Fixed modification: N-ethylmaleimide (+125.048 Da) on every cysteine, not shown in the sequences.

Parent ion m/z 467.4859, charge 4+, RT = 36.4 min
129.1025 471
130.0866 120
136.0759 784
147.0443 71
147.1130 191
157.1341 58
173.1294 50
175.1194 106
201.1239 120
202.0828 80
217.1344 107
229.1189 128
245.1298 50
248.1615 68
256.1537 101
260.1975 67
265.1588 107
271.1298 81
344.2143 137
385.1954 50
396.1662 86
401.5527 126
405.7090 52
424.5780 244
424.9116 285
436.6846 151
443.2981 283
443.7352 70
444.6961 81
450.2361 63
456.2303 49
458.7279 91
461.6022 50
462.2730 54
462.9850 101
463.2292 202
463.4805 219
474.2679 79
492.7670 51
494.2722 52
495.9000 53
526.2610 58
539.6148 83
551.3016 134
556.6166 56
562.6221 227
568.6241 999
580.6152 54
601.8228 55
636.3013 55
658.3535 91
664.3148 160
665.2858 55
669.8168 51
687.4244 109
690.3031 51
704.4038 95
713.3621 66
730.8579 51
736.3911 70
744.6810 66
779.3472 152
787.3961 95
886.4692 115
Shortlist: {"YSREETSKVEEERPK": "99%"}
Mods: none
Chemical formula: C78H127N23O30
Intensity explained: 54%
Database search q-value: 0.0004
Source protein: Eukaryotic initiation factor 4B (eIF4B, Q7PLL3)
Position in protein: 261-275
Species: Drosophila melanogaster
Observed mass: 1865.914 Da
Peak annotations:
129.1025 471 y1-H2O
130.0866 120 y1-NH3
136.0759 784 imm Y
147.0443 71 unknown
147.1130 191 y1
157.1341 58 unknown
173.1294 50 unknown
175.1194 106 unknown
201.1239 120 int VE-CO
202.0828 80 unknown
217.1344 107 unknown
229.1189 128 int VE
245.1298 50 unknown
248.1615 68 unknown
256.1537 101 y4-H2O^2
260.1975 67 unknown
265.1588 107 y4^2
271.1298 81 unknown
344.2143 137 unknown
385.1954 50 y6-H2O^2
396.1662 86 unknown
401.5527 126 y10^3
405.7090 52 unknown
424.5780 244 unknown
424.9116 285 unknown
436.6846 151 unknown
443.2981 283 unknown
443.7352 70 y7^2
444.6961 81 unknown
450.2361 63 unknown
456.2303 49 unknown
458.7279 91 unknown
461.6022 50 unknown
462.2730 54 unknown
462.9850 101 prec-H2O^4
463.2292 202 prec-NH3^4
463.4805 219 prec-NH3^4+i
474.2679 79 unknown
492.7670 51 unknown
494.2722 52 unknown
495.9000 53 unknown
526.2610 58 unknown
539.6148 83 y13^3
551.3016 134 y9^2
556.6166 56 unknown
562.6221 227 unknown
568.6241 999 y14^3
580.6152 54 unknown
601.8228 55 y10^2
636.3013 55 unknown
658.3535 91 y5
664.3148 160 unknown
665.2858 55 b5
669.8168 51 b11^2
687.4244 109 unknown
690.3031 51 unknown
704.4038 95 unknown
713.3621 66 unknown
730.8579 51 y12^2
736.3911 70 unknown
744.6810 66 unknown
779.3472 152 unknown
787.3961 95 y6
886.4692 115 y7

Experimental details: The sample material stems from Drosophila melanogaster. Sample conditions: strain: S2R+; material: cells; genotype: control knockdown (lacZ dsRNA). Peptides were generated by digestion with trypsin. The spectra come from Q Exactive Plus, and fragmentation was by HCD.